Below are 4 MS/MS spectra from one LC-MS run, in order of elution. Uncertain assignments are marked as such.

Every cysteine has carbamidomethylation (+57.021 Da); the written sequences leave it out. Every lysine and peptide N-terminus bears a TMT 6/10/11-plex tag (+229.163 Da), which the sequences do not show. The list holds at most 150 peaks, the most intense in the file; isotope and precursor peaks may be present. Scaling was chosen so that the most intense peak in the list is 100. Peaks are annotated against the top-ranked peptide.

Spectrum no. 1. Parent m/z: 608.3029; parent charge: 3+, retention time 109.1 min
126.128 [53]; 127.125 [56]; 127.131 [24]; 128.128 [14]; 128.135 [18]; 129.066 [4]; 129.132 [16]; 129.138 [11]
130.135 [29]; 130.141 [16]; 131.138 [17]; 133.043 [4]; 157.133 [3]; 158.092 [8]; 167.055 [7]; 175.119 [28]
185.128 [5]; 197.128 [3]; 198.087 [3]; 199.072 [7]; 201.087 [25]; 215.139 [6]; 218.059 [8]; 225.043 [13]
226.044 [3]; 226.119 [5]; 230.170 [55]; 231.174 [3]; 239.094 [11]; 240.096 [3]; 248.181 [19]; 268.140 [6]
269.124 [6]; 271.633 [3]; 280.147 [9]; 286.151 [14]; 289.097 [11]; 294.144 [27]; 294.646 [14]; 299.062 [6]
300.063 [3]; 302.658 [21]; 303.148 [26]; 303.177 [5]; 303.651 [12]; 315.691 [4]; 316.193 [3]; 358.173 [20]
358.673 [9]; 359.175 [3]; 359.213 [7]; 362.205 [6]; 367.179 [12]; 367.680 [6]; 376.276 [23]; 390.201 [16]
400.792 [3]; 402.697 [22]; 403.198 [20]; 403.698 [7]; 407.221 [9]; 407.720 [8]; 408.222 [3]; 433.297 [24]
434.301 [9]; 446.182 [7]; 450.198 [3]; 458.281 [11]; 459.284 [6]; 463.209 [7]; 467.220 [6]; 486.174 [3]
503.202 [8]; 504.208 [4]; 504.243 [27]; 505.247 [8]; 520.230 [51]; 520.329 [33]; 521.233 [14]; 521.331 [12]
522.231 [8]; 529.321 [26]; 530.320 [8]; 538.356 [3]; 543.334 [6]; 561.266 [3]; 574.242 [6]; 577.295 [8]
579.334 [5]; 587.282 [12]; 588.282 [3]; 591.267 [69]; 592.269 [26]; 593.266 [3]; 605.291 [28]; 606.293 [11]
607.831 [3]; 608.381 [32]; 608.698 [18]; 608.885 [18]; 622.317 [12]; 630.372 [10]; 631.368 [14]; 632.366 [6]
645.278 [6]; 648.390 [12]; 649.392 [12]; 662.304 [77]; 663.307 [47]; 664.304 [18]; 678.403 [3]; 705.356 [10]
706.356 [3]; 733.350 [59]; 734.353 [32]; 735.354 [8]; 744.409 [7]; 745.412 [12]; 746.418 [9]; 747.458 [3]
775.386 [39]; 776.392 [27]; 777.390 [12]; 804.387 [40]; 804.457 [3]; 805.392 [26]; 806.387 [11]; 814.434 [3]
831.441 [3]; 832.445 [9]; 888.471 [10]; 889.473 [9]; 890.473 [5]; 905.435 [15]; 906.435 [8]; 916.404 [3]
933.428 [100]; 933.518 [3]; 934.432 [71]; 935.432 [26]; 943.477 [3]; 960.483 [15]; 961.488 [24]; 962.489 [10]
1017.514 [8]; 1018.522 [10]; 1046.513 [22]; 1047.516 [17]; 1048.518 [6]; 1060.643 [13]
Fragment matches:
175.119  y1+ +R
303.177  y2+ +Q
463.209  y3+ +C
520.230  y4+ +G
591.267  y5+ +A
662.304  y6+ +A
775.386  y7+ +L
888.471  y8+ +L
1017.514  y9+ +E
390.201  b1+ +C
504.243  b2+ +N
605.291  b3+ +T
733.350  b4+ +Q
804.387  b5+ +A
933.428  b6+ +E
1046.513  b7+ +L
158.092  y1-NH3+
286.151  y2-NH3+
446.182  y3-NH3+
503.202  y4-NH3+
574.242  y5-NH3+
645.278  y6-NH3+
587.282  b3-H2O+
916.404  b6-NH3+
362.205  a1+
577.295  a3+
705.356  a4+
776.392  a5+
905.435  a6+
1018.522  a7+
129.066  internal-AG
157.133  internal-LA-CO
185.128  internal-LA
201.087  internal-AE
218.059  internal-GC
289.097  internal-CQ
133.043  imm. C(cam)
230.170  cleaved tag
126.128  reporter
127.125  reporter
127.131  reporter
128.128  reporter
128.135  reporter
129.132  reporter
129.138  reporter
130.135  reporter
130.141  reporter
131.138  reporter
231.174  cleaved tag isotope
504.208  y4-NH3+ isotope
505.247  b2+ isotope
521.233  y4+ isotope
588.282  b3-H2O+ isotope
592.269  y5+ isotope
606.293  b3+ isotope
663.307  y6+ isotope
664.304  y6+ 2nd isotope
706.356  a4+ isotope
734.353  b4+ isotope
735.354  b4+ 2nd isotope
777.390  a5+ isotope
805.392  b5+ isotope
889.473  y8+ isotope
890.473  y8+ 2nd isotope
906.435  a6+ isotope
934.432  b6+ isotope
935.432  b6+ 2nd isotope
1047.516  b7+ isotope
1048.518  b7+ 2nd isotope
First choice: CNTQAELLAAGCQR at M+2 (99%)
Modified residues: only the fixed ones; Molecular formula: C70[13C]4H126N23[15N]O25S2; Source protein: Integrin beta-4 (ITGB4, P16144); Order taken from the database: none

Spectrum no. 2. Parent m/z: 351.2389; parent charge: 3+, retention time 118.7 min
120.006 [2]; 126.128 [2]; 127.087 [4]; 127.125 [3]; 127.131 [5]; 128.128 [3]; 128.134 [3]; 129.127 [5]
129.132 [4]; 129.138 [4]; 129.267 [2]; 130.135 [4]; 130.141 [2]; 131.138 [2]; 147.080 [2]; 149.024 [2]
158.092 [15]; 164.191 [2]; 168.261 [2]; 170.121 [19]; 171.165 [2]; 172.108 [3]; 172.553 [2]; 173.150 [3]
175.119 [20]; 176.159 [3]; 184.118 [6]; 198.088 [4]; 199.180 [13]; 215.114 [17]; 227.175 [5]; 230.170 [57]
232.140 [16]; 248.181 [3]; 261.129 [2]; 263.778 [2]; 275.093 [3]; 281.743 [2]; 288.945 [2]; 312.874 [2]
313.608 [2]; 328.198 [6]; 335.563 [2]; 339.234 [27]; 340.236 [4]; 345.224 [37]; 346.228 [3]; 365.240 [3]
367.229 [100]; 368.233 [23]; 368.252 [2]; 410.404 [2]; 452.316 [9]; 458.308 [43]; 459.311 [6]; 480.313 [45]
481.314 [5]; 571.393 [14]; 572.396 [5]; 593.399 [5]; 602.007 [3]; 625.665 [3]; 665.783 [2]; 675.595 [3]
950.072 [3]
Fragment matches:
175.119  y1+ +R
232.140  y2+ +G
345.224  y3+ +L
458.308  y4+ +L
571.393  y5+ +L
367.229  b1+ +H
184.118  b1++
480.313  b2+ +L
593.399  b3+ +L
158.092  y1-NH3+
215.114  y2-NH3+
328.198  y3-NH3+
339.234  a1+
452.316  a2+
199.180  internal-LL-CO
227.175  internal-LL
230.170  cleaved tag
126.128  reporter
127.125  reporter
127.131  reporter
128.128  reporter
128.134  reporter
129.127  reporter
129.132  reporter
129.138  reporter
130.135  reporter
130.141  reporter
131.138  reporter
340.236  a1+ isotope
346.228  y3+ isotope
368.233  b1+ isotope
459.311  y4+ isotope
481.314  b2+ isotope
572.396  y5+ isotope
First choice: HLLLLGR at M+1 (99%)
Modified residues: only the fixed ones; Molecular formula: C46[13C]4H88N13[15N]O10; Source protein: KICSTOR complex protein SZT2 (SZT2, Q5T011); Order taken from the database: none

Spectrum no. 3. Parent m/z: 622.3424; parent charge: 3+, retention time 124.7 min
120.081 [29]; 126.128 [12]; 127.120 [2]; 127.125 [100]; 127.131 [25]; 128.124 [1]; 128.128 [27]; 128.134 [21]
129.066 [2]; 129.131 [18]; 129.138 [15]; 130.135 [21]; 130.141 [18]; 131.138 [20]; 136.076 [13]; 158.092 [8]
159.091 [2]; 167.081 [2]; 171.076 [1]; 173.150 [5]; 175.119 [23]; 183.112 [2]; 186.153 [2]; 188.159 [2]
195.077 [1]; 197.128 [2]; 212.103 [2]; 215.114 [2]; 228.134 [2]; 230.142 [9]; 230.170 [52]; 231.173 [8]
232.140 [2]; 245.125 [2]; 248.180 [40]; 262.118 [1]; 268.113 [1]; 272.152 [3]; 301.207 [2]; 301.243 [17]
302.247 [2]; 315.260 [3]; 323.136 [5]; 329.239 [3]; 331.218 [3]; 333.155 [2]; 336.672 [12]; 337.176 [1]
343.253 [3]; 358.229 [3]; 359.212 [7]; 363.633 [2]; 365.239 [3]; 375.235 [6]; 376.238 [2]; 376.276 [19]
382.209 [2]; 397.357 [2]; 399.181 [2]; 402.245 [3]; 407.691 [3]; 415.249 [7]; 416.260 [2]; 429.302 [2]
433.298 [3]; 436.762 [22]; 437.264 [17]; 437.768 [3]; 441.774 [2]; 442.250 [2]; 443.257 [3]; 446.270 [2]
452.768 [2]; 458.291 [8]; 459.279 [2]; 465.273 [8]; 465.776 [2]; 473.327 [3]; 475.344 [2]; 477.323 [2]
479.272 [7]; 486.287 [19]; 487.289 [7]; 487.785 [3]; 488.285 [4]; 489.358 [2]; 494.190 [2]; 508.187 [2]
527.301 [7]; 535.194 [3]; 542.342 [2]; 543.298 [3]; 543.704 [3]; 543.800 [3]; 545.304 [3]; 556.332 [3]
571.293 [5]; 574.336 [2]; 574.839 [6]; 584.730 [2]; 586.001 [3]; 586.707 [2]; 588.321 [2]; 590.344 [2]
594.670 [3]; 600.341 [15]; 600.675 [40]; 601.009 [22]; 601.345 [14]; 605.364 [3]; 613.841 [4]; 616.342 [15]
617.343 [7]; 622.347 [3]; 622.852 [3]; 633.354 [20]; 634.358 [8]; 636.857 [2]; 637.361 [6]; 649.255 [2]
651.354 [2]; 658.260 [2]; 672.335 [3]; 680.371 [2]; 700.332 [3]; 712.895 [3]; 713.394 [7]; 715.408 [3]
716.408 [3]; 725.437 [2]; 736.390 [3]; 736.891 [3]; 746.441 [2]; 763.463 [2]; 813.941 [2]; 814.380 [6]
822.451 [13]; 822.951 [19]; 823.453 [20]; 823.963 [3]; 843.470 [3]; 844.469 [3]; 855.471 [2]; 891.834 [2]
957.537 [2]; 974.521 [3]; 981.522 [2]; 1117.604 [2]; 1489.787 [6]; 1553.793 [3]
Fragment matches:
175.119  y1+ +R
416.260  y3+ +QL
545.304  y4+ +E
616.342  y5+ +A
715.408  y6+ +V
843.470  y7+ +Q
301.207  b1+ +A
358.229  b2+ +G
415.249  b3+ +G
486.287  b4+ +A
633.354  b5+ +F
746.441  b6+ +L
158.092  y1-NH3+
957.537  b9-CH4SO+
458.291  a4+
605.364  a5+
333.155  internal-GGAF
120.081  imm. F
230.170  cleaved tag
126.128  reporter
127.120  reporter
127.125  reporter
127.131  reporter
128.124  reporter
128.128  reporter
128.134  reporter
129.131  reporter
129.138  reporter
130.135  reporter
130.141  reporter
131.138  reporter
231.173  cleaved tag isotope
487.289  b4+ isotope
617.343  y5+ isotope
634.358  b5+ isotope
716.408  y6+ isotope
844.469  y7+ isotope
First choice: AGGAFLM[Oxidation]AGQVAEQLR at M+1 (90%)
Modified residues: oxidation on M7; Molecular formula: C78[13C]4H135N22[15N]O24S; Source protein: Laminin subunit beta-3 (LAMB3, Q13751); Order taken from the database: M7-G9, Q14-L15

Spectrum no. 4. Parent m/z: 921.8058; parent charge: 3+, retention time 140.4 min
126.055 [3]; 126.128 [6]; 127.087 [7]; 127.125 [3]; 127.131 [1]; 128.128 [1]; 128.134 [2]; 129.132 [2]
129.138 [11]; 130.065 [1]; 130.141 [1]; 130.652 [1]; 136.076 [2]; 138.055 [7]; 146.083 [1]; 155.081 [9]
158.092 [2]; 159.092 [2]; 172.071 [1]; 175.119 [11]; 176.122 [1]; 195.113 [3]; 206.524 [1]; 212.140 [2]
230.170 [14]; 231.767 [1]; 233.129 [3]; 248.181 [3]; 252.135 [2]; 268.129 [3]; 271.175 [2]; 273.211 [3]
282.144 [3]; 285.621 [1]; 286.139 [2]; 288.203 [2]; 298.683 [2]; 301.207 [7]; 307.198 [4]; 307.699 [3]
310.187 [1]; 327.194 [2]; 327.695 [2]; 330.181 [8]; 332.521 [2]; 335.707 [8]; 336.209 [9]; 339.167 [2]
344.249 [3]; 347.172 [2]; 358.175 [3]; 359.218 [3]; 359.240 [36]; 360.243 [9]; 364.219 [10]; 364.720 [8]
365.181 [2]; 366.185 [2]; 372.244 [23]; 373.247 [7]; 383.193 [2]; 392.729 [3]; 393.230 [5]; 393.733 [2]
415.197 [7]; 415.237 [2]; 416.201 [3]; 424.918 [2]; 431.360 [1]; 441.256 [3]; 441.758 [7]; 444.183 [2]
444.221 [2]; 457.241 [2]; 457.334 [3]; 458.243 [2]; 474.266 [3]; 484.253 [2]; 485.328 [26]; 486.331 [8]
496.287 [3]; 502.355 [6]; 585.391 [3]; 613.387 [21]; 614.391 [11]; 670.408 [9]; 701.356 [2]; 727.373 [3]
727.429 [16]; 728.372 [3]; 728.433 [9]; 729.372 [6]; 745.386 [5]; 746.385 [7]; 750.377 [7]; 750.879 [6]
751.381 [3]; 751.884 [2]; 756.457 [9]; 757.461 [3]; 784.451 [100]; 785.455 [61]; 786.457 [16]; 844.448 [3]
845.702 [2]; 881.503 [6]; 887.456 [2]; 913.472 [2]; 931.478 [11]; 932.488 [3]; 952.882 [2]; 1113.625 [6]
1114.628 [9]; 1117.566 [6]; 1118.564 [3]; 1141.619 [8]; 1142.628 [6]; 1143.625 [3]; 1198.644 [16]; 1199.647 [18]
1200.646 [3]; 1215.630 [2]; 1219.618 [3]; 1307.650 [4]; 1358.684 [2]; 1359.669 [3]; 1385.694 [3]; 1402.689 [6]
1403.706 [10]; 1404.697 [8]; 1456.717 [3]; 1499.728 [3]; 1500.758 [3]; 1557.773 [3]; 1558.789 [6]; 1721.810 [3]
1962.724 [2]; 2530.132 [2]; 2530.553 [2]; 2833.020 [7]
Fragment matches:
175.119  y1+ +R
288.203  y2+ +L
359.240  y3+ +A
474.266  y4+ +D
301.207  b1+ +A
372.244  b2+ +A
485.328  b3+ +L
613.387  b4+ +Q
670.408  b5+ +G
727.429  b6+ +G
784.451  b7+ +G
881.503  b8+ +P
1141.619  b10+ +PY
1198.644  b11+ +G
158.092  y1-NH3+
271.175  y2-NH3+
457.241  y4-NH3+
745.386  y7-CH4SO+
844.448  y8-CH4SO+
931.478  y9-CH4SO+
1117.566  y10-CH4SO+
1402.689  y13-CH4SO+
273.211  a1+
344.249  a2+
457.334  a3+
585.391  a4+
756.457  a7+
1113.625  a10+
127.087  internal-GP-CO
155.081  internal-GP
172.071  internal-GGG
195.113  internal-PP
252.135  internal-GPP
268.129  internal-PST-H2O
282.144  internal-PPS
286.139  internal-PST
339.167  internal-GPPS
358.175  internal-PPY
383.193  internal-PPST
415.197  internal-GPPY
136.076  imm. Y
159.092  imm. W
230.170  cleaved tag
126.128  reporter
127.125  reporter
127.131  reporter
128.128  reporter
128.134  reporter
129.132  reporter
129.138  reporter
130.141  reporter
176.122  y1+ isotope
360.243  y3+ isotope
373.247  b2+ isotope
416.201  internal-GPPY isotope
486.331  b3+ isotope
614.391  b4+ isotope
728.433  b6+ isotope
746.385  y7-CH4SO+ isotope
757.461  a7+ isotope
785.455  b7+ isotope
786.457  b7+ 2nd isotope
932.488  y9-CH4SO+ isotope
1114.628  a10+ isotope
1118.564  y10-CH4SO+ isotope
1142.628  b10+ isotope
1143.625  b10+ 2nd isotope
1199.647  b11+ isotope
1200.646  b11+ 2nd isotope
First choice: AALQGGGPPYGPPSTWSVSTM[Oxidation]DALR at M+2 (50%); alternatively AALQGGGPPYGPPSTW[Oxidation]SVSTMDALR at M+2 (15%); alternatively AALQGGGPPYGP[Oxidation]PSTWSVSTMDALR at M+2 (10%); alternatively AALQGGGPPYGPP[Oxidation]STWSVSTMDALR at M+2 (10%)
Source protein: Mesothelin (MSLN, Q13421)

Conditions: Taxonomy: Homo sapiens. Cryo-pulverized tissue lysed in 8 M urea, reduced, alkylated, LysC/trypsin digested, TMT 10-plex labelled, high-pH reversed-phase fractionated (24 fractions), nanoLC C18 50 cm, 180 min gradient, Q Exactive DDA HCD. The sample: material: lung tissue; clinical group: never-smoker lung adenocarcinoma without EGFR or ALK alteration; extract: tryptic peptides, high-pH reversed-phase fraction, global proteome; fraction: 5. Enzyme used for proteolysis: trypsin. The mass spectrometer used was Q Exactive, with HCD as the fragmentation method.